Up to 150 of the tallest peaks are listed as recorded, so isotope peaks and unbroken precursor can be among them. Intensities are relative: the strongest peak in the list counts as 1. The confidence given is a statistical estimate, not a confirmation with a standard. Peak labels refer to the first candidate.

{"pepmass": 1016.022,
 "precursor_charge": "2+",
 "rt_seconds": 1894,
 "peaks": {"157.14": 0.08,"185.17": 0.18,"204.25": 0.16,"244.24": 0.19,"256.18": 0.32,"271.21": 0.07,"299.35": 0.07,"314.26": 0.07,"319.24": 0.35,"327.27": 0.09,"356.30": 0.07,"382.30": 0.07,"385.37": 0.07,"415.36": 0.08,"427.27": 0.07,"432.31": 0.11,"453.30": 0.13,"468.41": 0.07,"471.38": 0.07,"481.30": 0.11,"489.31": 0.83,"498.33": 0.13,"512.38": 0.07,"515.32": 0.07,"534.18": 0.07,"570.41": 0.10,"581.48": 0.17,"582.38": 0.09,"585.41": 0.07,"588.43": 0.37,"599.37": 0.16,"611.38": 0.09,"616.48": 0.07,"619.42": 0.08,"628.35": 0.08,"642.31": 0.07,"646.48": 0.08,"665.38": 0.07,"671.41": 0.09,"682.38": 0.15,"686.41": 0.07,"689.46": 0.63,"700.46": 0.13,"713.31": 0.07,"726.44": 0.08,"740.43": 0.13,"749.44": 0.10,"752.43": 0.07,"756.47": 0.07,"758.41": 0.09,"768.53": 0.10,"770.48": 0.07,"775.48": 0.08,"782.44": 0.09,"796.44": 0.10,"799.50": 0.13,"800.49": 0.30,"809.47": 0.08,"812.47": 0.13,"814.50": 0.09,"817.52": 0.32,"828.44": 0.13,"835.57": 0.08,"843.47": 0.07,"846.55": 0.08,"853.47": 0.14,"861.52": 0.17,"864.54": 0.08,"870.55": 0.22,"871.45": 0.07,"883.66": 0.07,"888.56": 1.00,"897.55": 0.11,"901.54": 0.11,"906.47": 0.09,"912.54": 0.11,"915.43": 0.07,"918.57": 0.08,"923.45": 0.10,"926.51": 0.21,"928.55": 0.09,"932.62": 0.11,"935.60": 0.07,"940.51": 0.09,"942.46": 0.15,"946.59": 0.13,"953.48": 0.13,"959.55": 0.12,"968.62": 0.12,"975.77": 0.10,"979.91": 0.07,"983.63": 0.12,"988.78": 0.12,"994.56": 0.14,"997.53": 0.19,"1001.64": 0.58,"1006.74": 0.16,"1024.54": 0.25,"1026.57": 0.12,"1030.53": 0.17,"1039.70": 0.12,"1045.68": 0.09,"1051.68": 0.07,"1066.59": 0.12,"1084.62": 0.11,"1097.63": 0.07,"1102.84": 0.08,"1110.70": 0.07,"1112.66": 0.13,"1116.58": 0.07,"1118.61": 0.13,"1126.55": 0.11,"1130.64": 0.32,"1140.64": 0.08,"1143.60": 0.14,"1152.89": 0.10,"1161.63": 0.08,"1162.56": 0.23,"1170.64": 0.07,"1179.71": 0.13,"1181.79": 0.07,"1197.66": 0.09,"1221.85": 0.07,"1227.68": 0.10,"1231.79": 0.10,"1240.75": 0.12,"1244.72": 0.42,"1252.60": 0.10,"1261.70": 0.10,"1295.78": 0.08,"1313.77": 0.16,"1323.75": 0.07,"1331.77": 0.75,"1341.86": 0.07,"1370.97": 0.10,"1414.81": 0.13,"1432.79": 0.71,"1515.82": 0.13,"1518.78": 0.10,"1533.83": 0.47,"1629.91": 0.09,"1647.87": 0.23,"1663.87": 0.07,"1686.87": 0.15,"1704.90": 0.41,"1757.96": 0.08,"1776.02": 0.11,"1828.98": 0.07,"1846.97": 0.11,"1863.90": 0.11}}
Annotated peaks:
a2: 157.14
b2: 185.17
y2: 204.25
b3: 256.18
a4: 299.35
y3: 319.24
b4: 327.27
a5: 356.30
y4-NH3: 415.36
y4: 432.31
y5-H2O: 471.38
b6-NH3: 481.30
y5: 489.31
b6: 498.33
y6-H2O: 570.41
y6: 588.43
b7: 599.37
y7-H2O: 671.41
b8-H2O: 682.38
y7: 689.46
b8: 700.46
b9-NH3: 770.48
y8-H2O: 799.50
y8-NH3: 800.49
y8: 817.52
y9-H2O: 870.55
y9: 888.56
b10: 901.54
y10-H2O: 983.63
y10: 1001.64
b11: 1030.53
y11-H2O: 1112.66
b12-NH3: 1126.55
y11: 1130.64
b12: 1143.60
b13-NH3: 1197.66
y12-NH3: 1227.68
y12: 1244.72
y13-H2O: 1313.77
y13: 1331.77
y14-H2O: 1414.81
y14: 1432.79
y15-H2O: 1515.82
y15: 1533.83
y16-H2O: 1629.91
y16: 1647.87
y17-H2O: 1686.87
y17: 1704.90
y18-H2O: 1757.96
y18: 1776.02
y19-H2O: 1828.98
y19: 1846.97
Interpretation: AIAAGNTTSNEIAQTVGIDGK
How sure: very high
Not ruled out: none
Molecular formula: C84H143N25O33
Calculated mass: 2030.0280 Da
Intensity explained: 55%
Bonds covered: 18 of 20
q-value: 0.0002
Neutral mass: 2030.029 Da
Order not shown by the fragments: A1-I2, G20-K21

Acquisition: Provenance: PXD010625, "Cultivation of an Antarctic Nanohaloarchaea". Experimental condition: run type: fraction series; organism: Candidatus Nanohaloarchaeum antarcticus with Halorubrum lacusprofundi (enrichment co-culture); material: cells (whole cell protein extract); extract: SDS-PAGE gel slice, in-gel trypsin digest; fraction: gel slice 52-95 kDa. Protease: trypsin. Note that the instrument was Orbitrap Fusion Lumos. The fragment scans are low resolution (about ±0.5 m/z).